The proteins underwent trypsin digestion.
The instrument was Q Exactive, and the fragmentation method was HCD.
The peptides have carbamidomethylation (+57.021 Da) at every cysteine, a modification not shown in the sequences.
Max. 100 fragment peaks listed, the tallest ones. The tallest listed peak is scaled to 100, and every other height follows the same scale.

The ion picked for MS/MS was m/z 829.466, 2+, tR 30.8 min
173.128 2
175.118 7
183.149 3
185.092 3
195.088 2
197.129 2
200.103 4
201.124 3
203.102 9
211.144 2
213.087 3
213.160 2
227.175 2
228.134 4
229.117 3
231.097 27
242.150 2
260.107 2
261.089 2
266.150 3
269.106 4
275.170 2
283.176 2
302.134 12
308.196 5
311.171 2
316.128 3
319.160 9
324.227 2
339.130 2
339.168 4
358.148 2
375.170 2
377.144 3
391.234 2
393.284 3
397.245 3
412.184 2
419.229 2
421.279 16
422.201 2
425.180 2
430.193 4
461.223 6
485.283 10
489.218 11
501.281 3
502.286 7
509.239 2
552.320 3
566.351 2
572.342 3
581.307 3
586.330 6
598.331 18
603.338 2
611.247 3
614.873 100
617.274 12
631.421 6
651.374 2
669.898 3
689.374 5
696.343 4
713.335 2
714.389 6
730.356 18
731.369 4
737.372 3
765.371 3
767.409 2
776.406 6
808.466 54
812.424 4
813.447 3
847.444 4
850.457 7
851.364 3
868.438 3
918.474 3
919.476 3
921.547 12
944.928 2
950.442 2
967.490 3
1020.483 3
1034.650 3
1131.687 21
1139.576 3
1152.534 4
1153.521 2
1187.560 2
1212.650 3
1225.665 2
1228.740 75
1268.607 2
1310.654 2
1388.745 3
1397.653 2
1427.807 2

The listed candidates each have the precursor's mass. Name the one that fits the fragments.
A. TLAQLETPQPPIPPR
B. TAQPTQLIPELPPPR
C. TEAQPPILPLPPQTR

Option: C; peptide: TEAQPPILPLPPQTR.

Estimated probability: 99%
Peaks accounted for: y1 175.12, y4 501.28, y5 598.33, y7 808.47, y8 921.55, y10 1131.69, y10++ 566.35, y11 1228.74, y11++ 614.87, b2 231.10, b3 302.13, b4 430.19, b8 850.46, y5-NH3 581.31, y12-H2O++ 669.90, b2-H2O 213.09, b4-H2O 412.18, b5-H2O 509.24, a2 203.10, internal PI-CO 183.15, internal AQ 200.10, internal PI 211.14, internal IL 227.18, internal PPI 308.20, internal PIL 324.23, internal PPIL 421.28, internal PPILPL 631.42